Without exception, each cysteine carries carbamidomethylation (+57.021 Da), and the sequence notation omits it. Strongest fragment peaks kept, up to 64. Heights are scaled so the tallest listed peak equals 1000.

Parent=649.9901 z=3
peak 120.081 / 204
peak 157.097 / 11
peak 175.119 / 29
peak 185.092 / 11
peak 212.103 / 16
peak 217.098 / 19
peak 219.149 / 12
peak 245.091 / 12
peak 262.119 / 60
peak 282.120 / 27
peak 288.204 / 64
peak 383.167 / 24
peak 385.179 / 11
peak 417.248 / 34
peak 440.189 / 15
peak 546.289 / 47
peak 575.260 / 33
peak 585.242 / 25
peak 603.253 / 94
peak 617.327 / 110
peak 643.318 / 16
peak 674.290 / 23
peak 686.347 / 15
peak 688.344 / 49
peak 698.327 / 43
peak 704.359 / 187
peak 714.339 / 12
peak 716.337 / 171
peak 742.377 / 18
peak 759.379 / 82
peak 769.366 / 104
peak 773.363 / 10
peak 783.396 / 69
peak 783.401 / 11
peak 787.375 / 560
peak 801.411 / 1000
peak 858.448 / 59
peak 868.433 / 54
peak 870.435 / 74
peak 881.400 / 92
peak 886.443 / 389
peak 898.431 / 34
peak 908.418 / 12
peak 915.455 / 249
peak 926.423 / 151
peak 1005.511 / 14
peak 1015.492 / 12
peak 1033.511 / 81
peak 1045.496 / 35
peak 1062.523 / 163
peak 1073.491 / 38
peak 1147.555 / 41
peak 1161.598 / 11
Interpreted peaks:
120.081 F immonium
157.097 internal PS-28
175.119 y(1)
185.092 internal PS
212.103 internal NP
262.119 internal FN
282.120 b(3)
288.204 y(2)
383.167 b(4)
417.248 y(3)
440.189 b(5)
546.289 y(4)
575.260 a(6)
585.242 b(6)-18
603.253 b(6)
617.327 y(5)
686.347 y(6)-18
688.344 a(7)
698.327 b(7)-18
704.359 y(6)
716.337 b(7)
759.379 a(8)
769.366 b(8)-18
783.401 y(14)(2+)
787.375 b(8)
801.411 y(7)
858.448 a(9)
868.433 b(9)-18
886.443 b(9)
898.431 y(8)-17
915.455 y(8)
1005.511 a(10)
1015.492 b(10)-18
1033.511 b(10)
1045.496 y(9)-17
1062.523 y(9)
1147.555 b(11)
1161.598 y(10)
Assignment: SGHTGYLAVFNPSAEELR 99%
Formula: C86H130N24O28 | Cleavages seen: 15 of 17 | Protein's organism: Trichoplusia ni

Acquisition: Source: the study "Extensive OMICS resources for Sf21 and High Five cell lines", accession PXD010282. Species in the dataset: Spodoptera frugiperda and Trichoplusia ni. Proteogenomic resource study building genome assemblies and gene predictions for the insect cell lines Sf21 (Spodoptera frugiperda) and High Five (Trichoplusia ni). Deep proteomes of each cell line were acquired to validate predicted genes; there is no experimental treatment. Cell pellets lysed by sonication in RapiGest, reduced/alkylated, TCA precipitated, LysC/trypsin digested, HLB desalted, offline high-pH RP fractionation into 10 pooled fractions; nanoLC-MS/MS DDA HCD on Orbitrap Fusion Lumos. Recorded for this sample: strain: High Five; material: cells; extract: tryptic peptides, high pH reversed-phase prefractionated; method: MaxQuant Andromeda peak list, HCD FTMS. Enzymatic digestion was performed using trypsin. Charge deconvolution was applied to those fragments whose charge was readable.